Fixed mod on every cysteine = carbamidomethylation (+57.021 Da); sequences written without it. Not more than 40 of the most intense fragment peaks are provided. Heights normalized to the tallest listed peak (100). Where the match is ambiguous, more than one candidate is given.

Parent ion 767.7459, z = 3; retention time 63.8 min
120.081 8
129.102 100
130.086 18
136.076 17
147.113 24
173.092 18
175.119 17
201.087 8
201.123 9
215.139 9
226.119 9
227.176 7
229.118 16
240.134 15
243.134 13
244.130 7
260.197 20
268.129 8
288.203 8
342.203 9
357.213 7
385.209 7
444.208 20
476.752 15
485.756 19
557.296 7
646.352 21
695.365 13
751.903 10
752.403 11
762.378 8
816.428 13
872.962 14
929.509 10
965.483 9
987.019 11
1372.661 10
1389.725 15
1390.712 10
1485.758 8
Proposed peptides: {"AEKDLLELSCNELRQELLK": "high, 99%"}
Calculated monoisotopic mass: 2300.2046 Da
Precursor error: +4.9 ppm
Bond coverage: 9 of 18
Neutral mass: 2300.216 Da
Peak labels: y1-H2O (129.102) | y1 (147.113) | y2 (260.197) | b4 (444.208) | y1-NH3 (130.086) | a2 (173.092) | y11 (1389.725) | y14++ (872.962) | y11++ (695.365) | y13++ (816.428) | y16++ (987.019) | y12++ isotope (752.403) | y15++ (929.509) | y12++ (751.903) | int(DLL) (342.203) | b2 (201.087) | y12-NH3 (1485.758) | int(KDL) (357.213) | b5 (557.296)

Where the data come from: Sample organism: Homo sapiens. The proteins underwent trypsin digestion. Fragment ions were generated by HCD.